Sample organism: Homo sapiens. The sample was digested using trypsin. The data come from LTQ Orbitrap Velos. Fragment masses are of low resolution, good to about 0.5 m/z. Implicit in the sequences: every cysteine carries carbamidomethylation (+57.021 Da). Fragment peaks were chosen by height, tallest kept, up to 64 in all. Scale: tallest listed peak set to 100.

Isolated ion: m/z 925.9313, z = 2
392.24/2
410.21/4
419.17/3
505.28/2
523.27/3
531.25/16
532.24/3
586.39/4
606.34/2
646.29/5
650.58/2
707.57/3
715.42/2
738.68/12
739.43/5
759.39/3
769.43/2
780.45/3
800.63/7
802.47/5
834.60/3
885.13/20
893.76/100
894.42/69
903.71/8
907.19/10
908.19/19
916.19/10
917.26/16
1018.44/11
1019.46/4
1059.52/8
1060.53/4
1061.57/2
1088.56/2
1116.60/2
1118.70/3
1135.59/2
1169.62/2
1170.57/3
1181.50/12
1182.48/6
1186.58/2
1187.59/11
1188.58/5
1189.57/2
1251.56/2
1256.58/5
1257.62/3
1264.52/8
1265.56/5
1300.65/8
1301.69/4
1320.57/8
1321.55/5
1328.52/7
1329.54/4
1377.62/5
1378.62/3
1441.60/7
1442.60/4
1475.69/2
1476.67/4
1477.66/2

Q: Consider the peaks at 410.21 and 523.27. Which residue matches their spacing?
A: The observed gap, 113.06, agrees with the residue mass of leucine or isoleucine (L/I), 113.08.

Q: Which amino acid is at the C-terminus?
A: Arginine, i.e. R.

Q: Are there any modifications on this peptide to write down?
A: Yes. Modification entry: a heavy SILAC label on K1, oxidation on M6 and a heavy SILAC label on R15.

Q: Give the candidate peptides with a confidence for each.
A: K[+8.0142]GTDIM[+15.9949]YTGTLDCWR[+10.0083] 0.99

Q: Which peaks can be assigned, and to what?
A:
m/z 531.25: y3
m/z 646.29: y4
m/z 759.39: y5
m/z 1018.44: y8
m/z 1181.50: y9
m/z 1328.52: y10
m/z 1441.60: y11
m/z 410.21: b4
m/z 523.27: b5
m/z 1320.57: b12
m/z 392.24: b4-H2O
m/z 505.28: b5-H2O
m/z 1187.59: b11-H2O
m/z 532.24: y3 13C
m/z 1019.46: y8 13C
m/z 1182.48: y9 13C
m/z 1321.55: b12 13C
m/z 1329.54: y10 13C
m/z 1442.60: y11 13C

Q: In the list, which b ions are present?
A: b4, b5 and b12.

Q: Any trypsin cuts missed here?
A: No missed cleavages.